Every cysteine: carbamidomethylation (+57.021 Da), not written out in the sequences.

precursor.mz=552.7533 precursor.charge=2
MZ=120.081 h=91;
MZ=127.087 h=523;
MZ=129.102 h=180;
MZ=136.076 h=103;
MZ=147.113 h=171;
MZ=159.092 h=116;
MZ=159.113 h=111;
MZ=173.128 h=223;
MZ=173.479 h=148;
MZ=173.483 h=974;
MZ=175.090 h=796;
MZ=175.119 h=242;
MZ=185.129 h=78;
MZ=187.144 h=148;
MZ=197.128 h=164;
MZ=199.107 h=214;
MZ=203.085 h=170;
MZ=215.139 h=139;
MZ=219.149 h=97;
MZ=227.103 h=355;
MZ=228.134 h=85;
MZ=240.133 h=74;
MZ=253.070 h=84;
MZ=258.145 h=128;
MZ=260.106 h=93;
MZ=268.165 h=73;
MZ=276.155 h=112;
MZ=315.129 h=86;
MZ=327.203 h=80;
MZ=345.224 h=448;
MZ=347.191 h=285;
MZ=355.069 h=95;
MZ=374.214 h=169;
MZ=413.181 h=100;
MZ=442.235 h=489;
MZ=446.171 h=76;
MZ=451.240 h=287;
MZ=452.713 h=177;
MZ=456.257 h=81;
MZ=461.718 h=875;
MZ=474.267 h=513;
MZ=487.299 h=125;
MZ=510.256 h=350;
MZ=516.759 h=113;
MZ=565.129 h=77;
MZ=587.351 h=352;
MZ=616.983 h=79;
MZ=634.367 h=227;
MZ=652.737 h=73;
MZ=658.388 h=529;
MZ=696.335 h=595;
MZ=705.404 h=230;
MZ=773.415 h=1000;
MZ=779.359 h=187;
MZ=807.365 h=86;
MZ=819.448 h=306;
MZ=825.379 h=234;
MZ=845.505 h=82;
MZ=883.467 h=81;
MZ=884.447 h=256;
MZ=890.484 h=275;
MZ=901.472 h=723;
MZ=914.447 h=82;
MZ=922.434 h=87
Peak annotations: {"147.113": "y1", "276.155": "y2", "347.191": "y3", "510.256": "y4", "696.335": "y5", "825.379": "y6", "922.434": "y7", "461.718": "y7++", "129.102": "y1-H2O", "258.145": "y2-H2O", "807.365": "y6-H2O", "452.713": "y7-H2O++", "413.181": "internal-PEW", "136.076": "imm. Y", "159.092": "imm. W"}
Candidate sequences:
#1 (-17.03)-QAPEWYAEK, probability 99%
Elemental formula: C52H69N11O16; Precursor error: -0.3 ppm; Backbone bonds with an ion: 7 of 8; Protein: monodehydroascorbate reductase (NADH) (CHLRE_17g712100v5, A0A2K3CPN0); Species: Chlamydomonas reinhardtii; Measured neutral mass: 1103.492 Da; Order not fixed by the main ion series: Q1-A2
Apparently also in the isolation window: AMQDALEGLR (2+, m/z 552.28): y1 175.119, b2 203.085, y3 345.224, b4 446.171, y4 474.267, y5 587.351, y6 658.388, y7 773.415, y8 901.472

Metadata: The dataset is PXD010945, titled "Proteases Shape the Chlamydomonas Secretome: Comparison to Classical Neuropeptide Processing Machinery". Taxonomy: Chlamydomonas reinhardtii. Experimental condition: material: soluble secretome of mating gametes; extract: SDS-PAGE gel slice, tryptic digest. Protease for the digest: trypsin. Acquired on Orbitrap Fusion with HCD.